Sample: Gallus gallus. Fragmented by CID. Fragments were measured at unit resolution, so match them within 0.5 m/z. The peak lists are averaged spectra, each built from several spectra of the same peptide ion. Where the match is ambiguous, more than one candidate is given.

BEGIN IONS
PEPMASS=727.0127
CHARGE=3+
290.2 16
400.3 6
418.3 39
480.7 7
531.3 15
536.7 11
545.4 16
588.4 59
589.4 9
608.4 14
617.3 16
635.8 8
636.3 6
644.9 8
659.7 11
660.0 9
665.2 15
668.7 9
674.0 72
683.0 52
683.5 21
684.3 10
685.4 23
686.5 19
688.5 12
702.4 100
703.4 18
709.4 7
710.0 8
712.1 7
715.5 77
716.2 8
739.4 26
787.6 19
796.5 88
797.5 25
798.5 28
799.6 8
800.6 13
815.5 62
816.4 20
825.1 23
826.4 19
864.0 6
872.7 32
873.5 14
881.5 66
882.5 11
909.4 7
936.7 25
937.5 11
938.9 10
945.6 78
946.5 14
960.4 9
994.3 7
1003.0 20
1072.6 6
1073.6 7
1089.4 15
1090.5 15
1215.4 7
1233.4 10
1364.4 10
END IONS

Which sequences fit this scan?
RSYLYNYEGSMLNGLQDR (99%)

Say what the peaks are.
m/z 290.2: y2
m/z 418.3: y3
m/z 531.3: y4
m/z 588.4: y5
m/z 702.4: y6
m/z 815.5: y7
m/z 480.7: b7^2
m/z 545.4: b8^2
m/z 617.3: b10^2
m/z 683.0: b11^2
m/z 739.4: b12^2
m/z 796.5: b13^2
m/z 825.1: b14^2
m/z 881.5: b15^2
m/z 945.6: b16^2
m/z 400.3: y3-H2O
m/z 685.4: y6-NH3
m/z 798.5: y7-NH3
m/z 1073.6: y10-NH3
m/z 608.4: b10-H2O^2
m/z 674.0: b11-H2O^2
m/z 787.6: b13-H2O^2
m/z 872.7: b15-H2O^2
m/z 936.7: b16-H2O^2
m/z 1003.0: b17^2 or y17-H2O^2
m/z 589.4: y5+i
m/z 703.4: y6+i
m/z 799.6: y7-NH3+i
m/z 816.4: y7+i

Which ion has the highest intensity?
The signal at m/z 702.4 corresponds to y6, namely the last 6 residues (NGLQDR), charge 1+.

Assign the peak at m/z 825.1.
The identity of the m/z 825.1 peak is b14^2: the first 14 residues (RSYLYNYEGSMLNG), charge 2+.

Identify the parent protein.
Vitellogenin-2 (VTG2, P02845), residues 28 to 45.